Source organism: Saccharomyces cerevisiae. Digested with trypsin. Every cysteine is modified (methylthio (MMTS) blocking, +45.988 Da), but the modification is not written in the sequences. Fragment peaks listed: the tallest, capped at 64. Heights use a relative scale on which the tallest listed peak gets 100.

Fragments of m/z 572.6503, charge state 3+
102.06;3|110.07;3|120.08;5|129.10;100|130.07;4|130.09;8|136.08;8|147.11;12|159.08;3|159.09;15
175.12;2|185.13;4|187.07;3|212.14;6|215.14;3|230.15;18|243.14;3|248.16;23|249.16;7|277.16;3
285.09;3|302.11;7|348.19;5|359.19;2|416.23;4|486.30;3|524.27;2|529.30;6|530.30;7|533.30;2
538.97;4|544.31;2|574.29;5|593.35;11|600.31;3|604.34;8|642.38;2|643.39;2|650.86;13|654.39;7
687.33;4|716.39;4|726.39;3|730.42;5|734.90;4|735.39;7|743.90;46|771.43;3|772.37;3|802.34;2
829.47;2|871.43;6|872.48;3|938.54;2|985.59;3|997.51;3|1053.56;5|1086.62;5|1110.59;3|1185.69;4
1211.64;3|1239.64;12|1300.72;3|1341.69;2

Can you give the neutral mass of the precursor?
The expression (m/z − 1.00728) × 3 evaluates to 1714.929 Da.

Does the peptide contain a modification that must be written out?
Modifications to report: none.

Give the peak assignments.
y1 147.11, y2 248.16, y6 716.39, y7 872.48, y9 1086.62, y10 1185.69, y10++ 593.35, y11 1300.72, y11++ 650.86, y12++ 743.90, y13+++ 538.97, b2 230.15, b3 416.23, b12++ 734.90, y1-H2O 129.10, y1-NH3 130.09, y3-H2O 359.19, y12-NH3++ 735.39, b2-H2O 212.14, b12-NH3++ 726.39, internal-TL 215.14, internal-EL 243.14, internal-WD 302.11, imm. E 102.06, imm. W 159.09

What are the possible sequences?
TKWDVTLRPELETK 99%